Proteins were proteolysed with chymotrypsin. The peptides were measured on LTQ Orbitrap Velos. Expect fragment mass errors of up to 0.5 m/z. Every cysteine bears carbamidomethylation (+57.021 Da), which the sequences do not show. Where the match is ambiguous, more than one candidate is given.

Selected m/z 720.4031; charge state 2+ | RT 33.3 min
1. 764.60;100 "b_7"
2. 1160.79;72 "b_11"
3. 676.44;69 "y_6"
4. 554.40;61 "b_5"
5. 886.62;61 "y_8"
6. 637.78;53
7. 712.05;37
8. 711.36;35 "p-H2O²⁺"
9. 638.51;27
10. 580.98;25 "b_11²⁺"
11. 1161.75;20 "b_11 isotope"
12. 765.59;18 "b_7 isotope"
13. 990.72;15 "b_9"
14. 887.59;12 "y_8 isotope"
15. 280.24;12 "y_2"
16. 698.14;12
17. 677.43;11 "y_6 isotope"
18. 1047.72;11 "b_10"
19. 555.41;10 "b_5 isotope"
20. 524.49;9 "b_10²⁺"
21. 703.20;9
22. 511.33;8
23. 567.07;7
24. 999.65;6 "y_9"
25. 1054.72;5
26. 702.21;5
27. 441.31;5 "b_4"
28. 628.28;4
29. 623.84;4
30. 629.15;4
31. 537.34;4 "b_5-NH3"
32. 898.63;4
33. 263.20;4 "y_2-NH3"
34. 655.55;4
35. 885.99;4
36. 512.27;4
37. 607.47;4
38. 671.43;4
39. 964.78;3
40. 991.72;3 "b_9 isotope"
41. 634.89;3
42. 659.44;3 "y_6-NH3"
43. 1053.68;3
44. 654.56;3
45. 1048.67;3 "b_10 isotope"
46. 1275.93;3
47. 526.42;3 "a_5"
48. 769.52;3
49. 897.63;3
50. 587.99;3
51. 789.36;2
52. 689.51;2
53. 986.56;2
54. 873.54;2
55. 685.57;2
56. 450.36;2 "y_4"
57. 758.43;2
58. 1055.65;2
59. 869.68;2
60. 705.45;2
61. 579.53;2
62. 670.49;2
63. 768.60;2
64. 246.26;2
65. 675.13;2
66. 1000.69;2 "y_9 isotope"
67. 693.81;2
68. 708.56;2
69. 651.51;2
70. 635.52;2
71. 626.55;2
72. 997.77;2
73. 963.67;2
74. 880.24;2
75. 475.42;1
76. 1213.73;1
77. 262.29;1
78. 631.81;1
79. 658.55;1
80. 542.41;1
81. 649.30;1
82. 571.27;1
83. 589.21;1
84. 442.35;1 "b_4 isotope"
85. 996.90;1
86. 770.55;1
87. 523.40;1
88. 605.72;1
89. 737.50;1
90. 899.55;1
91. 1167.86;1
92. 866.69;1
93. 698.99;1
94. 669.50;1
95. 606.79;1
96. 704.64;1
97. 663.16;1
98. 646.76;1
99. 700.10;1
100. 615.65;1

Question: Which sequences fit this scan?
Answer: RGVQIPLPEGINF
ID confidence: almost certain
Alternative assignments: none found

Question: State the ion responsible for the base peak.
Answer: The peak at m/z 764.60 is b_7: the first 7 residues (RGVQIPL), charge 1+.

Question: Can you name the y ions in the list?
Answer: y2, y4, y6, y8 and y9.

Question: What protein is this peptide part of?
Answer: Phospholipid transfer protein (PLTP, P55058), residues 432 to 444.